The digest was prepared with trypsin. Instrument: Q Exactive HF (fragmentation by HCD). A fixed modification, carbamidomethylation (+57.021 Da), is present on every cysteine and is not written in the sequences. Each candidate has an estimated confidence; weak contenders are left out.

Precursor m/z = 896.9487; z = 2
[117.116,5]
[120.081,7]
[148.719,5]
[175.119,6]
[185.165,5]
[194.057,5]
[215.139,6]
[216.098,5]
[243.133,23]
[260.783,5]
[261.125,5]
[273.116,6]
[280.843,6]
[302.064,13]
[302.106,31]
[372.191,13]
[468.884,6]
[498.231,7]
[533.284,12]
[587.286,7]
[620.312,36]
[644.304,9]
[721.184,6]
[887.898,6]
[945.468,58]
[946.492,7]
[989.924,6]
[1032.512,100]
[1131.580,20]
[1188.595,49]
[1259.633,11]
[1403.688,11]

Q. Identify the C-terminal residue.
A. Arginine, R.

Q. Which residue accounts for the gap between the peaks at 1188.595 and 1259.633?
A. For a gap of 71.038, the match is alanine (A), with residue mass 71.037.

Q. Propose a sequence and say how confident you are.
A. ELFGSAGVSPEVSPNFR
Assignment confidence: confident, 99%

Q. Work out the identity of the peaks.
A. 1032.51 -> y9, 945.47 -> b10, 1188.60 -> y11, 620.31 -> y5, 243.13 -> b2, 1131.58 -> y10, 372.19 -> b3-18, 533.28 -> y4, 1403.69 -> y14, 1259.63 -> y12, 644.30 -> b7-18, 120.08 -> Imm-F, 587.29 -> b6-18, 215.14 -> a2, 175.12 -> y1, 216.10 -> internal GSA

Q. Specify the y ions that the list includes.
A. y1, y4, y5, y9, y10, y11, y12 and y14.

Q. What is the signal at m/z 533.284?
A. m/z 533.284 corresponds to y4, i.e. the last 4 residues (PNFR), charge 1+.